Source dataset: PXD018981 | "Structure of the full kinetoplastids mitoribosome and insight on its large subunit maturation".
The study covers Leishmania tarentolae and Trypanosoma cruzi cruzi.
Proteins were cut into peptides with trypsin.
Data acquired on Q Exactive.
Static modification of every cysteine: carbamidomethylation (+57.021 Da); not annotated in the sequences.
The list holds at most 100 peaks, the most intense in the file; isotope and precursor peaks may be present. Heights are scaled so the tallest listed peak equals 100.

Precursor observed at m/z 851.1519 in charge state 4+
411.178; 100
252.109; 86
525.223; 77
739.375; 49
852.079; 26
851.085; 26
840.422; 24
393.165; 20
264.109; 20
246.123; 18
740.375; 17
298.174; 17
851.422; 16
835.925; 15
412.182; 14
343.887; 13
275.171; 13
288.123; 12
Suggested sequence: SWHNPLSAPSMWEREVQYPEHTPEHTGAK
ID confidence: possible
Neutral mass: 3400.578 Da
What each peak is: 275.171 = y3; 739.375 = y7; 840.422 = y8; 411.178 = b3; 525.223 = b4; 393.165 = b3-H2O; 246.123 = a2; 252.109 = internal-HN; 298.174 = internal-PLS; 412.182 = b3 isotope; 740.375 = y7 isotope